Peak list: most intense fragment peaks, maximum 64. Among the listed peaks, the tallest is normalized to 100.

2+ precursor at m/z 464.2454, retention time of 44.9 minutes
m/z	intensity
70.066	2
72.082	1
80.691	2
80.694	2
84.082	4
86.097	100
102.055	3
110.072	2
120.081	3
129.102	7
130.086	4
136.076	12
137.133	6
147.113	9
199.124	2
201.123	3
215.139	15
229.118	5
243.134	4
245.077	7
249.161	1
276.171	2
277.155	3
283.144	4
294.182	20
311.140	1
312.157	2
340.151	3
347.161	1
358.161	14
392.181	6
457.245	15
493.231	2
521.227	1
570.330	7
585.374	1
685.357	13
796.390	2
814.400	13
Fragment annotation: y1 +K = 147.113; y2 +F = 294.182; y3 +Y = 457.245; y4 +I = 570.330; y5 +D = 685.357; y6 +E = 814.400; b2 +IE = 243.134; b3 +D = 358.161; y1-H2O = 129.102; y1-NH3 = 130.086; y2-H2O = 276.171; y2-NH3 = 277.155; y6-H2O = 796.390; b3-H2O = 340.151; a2 = 215.139; internal DI-CO = 201.123; internal DI = 229.118; internal ED = 245.077; internal YF-CO = 283.144; internal YF = 311.140; internal DIY = 392.181; internal EDIY = 521.227; imm K-NH3 = 84.082; imm L/I = 86.097; imm E = 102.055; imm F = 120.081; imm Y = 136.076
Top candidate: IEDIYFK
Posterior probability: 99%
Alternatives: none in contention
Mods: none; Monoisotopic mass: 926.4749 Da; Error: +1.4 ppm; Intensity explained: 92%; Cleavages seen: 6 of 6; Precursor neutral mass: 926.476 Da

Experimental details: The sample: organism: Treponema phagedenis; material: cell pellet. Digest: trypsin. The data come from Q Exactive.